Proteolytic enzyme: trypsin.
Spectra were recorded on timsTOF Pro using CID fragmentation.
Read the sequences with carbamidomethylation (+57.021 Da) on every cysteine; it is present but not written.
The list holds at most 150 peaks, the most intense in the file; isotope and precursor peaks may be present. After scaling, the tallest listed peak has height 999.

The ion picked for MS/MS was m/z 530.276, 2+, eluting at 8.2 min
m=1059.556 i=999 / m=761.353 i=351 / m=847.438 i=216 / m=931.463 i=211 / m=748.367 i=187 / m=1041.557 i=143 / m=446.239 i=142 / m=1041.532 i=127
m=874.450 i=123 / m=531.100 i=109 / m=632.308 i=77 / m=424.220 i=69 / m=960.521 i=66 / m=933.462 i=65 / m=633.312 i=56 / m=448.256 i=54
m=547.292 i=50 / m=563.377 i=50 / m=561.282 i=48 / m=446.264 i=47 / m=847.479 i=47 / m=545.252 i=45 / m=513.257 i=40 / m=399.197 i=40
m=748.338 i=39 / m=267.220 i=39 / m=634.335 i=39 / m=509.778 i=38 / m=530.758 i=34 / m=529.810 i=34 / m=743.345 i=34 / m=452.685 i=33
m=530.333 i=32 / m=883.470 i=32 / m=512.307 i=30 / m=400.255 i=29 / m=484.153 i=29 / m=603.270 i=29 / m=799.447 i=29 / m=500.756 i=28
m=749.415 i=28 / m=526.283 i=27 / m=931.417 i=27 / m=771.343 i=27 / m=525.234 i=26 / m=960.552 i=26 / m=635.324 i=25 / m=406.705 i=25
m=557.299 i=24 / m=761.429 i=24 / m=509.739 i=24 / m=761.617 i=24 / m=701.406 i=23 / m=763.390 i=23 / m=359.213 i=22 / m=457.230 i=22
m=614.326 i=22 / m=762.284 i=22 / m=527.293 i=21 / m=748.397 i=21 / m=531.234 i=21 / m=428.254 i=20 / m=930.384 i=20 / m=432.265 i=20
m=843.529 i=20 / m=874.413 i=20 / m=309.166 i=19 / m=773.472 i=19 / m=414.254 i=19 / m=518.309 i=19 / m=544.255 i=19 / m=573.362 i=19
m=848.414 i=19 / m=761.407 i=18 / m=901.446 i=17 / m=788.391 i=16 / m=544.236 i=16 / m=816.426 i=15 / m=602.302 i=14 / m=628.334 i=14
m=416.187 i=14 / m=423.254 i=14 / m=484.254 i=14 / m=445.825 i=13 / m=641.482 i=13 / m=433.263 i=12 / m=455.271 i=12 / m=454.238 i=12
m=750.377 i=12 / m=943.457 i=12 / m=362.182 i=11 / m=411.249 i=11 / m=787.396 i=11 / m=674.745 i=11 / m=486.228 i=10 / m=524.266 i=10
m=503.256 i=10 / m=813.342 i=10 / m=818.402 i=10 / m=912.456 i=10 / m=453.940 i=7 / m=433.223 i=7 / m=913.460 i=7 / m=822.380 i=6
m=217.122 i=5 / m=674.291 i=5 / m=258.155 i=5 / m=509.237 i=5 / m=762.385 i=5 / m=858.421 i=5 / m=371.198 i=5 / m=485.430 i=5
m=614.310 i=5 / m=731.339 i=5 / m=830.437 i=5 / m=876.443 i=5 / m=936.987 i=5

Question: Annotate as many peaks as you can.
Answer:
y3 +SPR	359.213
y4 +S	446.239
y6 +AD	632.308
y7 +E	761.353
y8 +I	874.450
y9 +G	931.463
b4	428.254
b6 +AD	614.326
b8 +SS	788.391
y5-17	544.236
y6-18	614.310
y7-18	743.345
y9-18(2+)	457.230
b8-17	771.343
precursor	1059.556
int GIEA	371.198
y6 13C	633.312

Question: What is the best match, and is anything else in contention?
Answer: KGIEADSSPR
Estimated confidence: 0.99

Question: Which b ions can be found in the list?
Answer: b4, b6 and b8.

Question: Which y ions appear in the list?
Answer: y3, y4, y6, y7, y8 and y9.

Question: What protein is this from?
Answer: Calcium-binding EF hand family protein (AN1_LOCUS2300, A0A654ECX6), residues 890 to 899; number of other genes with the same peptide: 4.

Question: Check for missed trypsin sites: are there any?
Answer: The enzyme failed to cut after K1, giving a count of 1.